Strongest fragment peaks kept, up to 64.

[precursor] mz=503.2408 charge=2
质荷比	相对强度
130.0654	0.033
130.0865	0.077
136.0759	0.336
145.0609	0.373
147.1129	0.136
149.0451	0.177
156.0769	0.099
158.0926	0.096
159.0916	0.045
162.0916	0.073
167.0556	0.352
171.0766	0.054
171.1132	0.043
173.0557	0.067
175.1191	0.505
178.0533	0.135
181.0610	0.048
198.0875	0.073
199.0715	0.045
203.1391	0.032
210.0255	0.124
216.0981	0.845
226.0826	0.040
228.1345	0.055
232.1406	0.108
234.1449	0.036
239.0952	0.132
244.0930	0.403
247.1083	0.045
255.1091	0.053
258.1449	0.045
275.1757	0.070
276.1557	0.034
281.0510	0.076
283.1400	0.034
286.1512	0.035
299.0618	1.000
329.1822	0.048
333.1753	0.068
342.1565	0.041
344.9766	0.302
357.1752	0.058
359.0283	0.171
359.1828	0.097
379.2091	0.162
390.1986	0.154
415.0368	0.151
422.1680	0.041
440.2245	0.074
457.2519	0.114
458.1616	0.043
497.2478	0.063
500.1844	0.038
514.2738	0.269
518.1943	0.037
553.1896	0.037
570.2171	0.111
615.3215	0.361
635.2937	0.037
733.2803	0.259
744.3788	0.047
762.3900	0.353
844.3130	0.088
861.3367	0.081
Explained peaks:
175.1191 → y1
457.2519 → y4
514.2738 → y5
615.3215 → y6
762.3900 → y7
173.0557 → b1
244.0930 → b2
158.0926 → y1-NH3
286.1512 → y2-NH3
440.2245 → y4-NH3
497.2478 → y5-NH3
744.3788 → y7-H2O
226.0826 → b2-H2O
145.0609 → a1
216.0981 → a2
283.1400 → int(PGQ)
Plausible peptides:
1) (+57.02)-DAFTGPGQR	fair
2) D(+57.02)AFTGPGQR	speculative
The site of the modification is ambiguous.
Protein: Ig mu chain C region (IGHM, A0A3Q2H908); Protein positions: 247-255; Precursor neutral mass: 1004.467 Da

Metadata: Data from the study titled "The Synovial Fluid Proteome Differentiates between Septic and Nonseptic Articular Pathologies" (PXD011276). Species: Equus caballus. Experimental condition: material: synovial fluid; health: osteochondrosis; extract: ProteoMiner low-abundance protein enrichment, on-bead tryptic digest. The protease here was trypsin. The data come from Q Exactive.